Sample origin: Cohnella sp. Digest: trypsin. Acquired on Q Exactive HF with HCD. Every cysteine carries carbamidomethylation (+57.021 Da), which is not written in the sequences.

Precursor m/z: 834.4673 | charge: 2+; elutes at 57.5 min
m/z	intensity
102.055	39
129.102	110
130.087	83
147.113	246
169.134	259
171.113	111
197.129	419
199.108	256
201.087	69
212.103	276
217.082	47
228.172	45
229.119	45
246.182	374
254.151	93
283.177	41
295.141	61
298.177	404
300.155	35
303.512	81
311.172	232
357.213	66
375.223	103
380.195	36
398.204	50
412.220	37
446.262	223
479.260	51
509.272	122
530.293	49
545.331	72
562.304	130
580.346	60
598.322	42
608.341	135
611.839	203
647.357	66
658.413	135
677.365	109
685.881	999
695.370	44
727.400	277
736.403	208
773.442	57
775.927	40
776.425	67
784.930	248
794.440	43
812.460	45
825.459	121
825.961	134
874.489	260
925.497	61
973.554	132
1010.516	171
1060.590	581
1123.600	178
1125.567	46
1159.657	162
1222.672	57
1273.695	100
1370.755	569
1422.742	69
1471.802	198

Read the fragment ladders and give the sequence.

Converting the precursor at m/z 834.4673 (2+) to neutral mass gives 1666.920 Da.

Stepping through the y ions from the C-terminus, beginning from water plus a proton (19.018):
y1 147.113: +128.095 = K
y2 246.182: +99.069 = V
y3 375.223: +129.041 = E
y4 446.262: +71.039 = A
y5 545.331: +99.069 = V
y6 658.413: +113.082 = L/I
y7 773.442: +115.029 = D
y8 874.489: +101.047 = T
y9 973.554: +99.065 = V
y10 1060.590: +87.036 = S
y11 1159.657: +99.067 = V
y12 1273.695: +114.038 = N
y13 1370.755: +97.060 = P
y14 1471.802: +101.047 = T
MH+ exceeds the last y ion by 196.13, corresponding to a mass that would fit P + V

Here is the b series, read from the N-terminus and starting from a proton (1.007):
b2 197.129: +196.122 = a mass that would fit P + V
b3 298.177: +101.048 = T
b5 509.272: +211.095 = a mass that would fit N + P
b6 608.341: +99.069 = V
b7 695.370: +87.029 = S
b8 794.440: +99.070 = V
b10 1010.516: +216.076 = a mass that would fit D + T, or E + S
b11 1123.600: +113.084 = L/I
b12 1222.672: +99.072 = V
b14 1422.742: +200.070 = a mass that would fit A + E
End of the b ladder to MH+ - H2O: 227.17 = a mass that would fit K + V

Sequence with mass gaps: [gap 196.122]TPNVSVTDLVAEVK. Any L could be I.

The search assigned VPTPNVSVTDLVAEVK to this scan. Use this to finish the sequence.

196.122 Da is VP, whose residues add up to 196.121.
The whole peptide comes to 1666.914 Da, against 1666.920 measured.

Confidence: firm, 99%
Explained peaks: y(1) = 147.113, y(2) = 246.182, y(3) = 375.223, y(4) = 446.262, y(5) = 545.331, y(6) = 658.413, y(7) = 773.442, y(8) = 874.489, y(9) = 973.554, y(10) = 1060.590, y(11) = 1159.657, y(12) = 1273.695, y(13) = 1370.755, y(13)^2 = 685.881, y(14) = 1471.802, y(14)^2 = 736.403, y(15)^2 = 784.930, b(2) = 197.129, b(3) = 298.177, b(5) = 509.272, b(6) = 608.341, b(7) = 695.370, b(8) = 794.440, b(10) = 1010.516, b(11) = 1123.600, b(12) = 1222.672, b(14) = 1422.742, y(1)-H2O = 129.102, y(1)-NH3 = 130.087, y(2)-H2O = 228.172, y(3)-H2O = 357.213, y(14)-H2O^2 = 727.400, y(15)-H2O^2 = 775.927, b(7)-H2O = 677.365, b(8)-H2O = 776.425, a(2) = 169.134, a(6) = 580.346, precursor-H2O^2 = 825.459, internal VA = 171.113, internal PT = 199.108, internal AE = 201.087, internal PN = 212.103, internal TD = 217.082, internal DL = 229.119, internal VAE = 300.155, internal PNV = 311.172, internal PNVS = 398.204, internal TPNV = 412.220, internal PNVSVT = 598.322, imm. E = 102.055, precursor-H2O^2+i = 825.961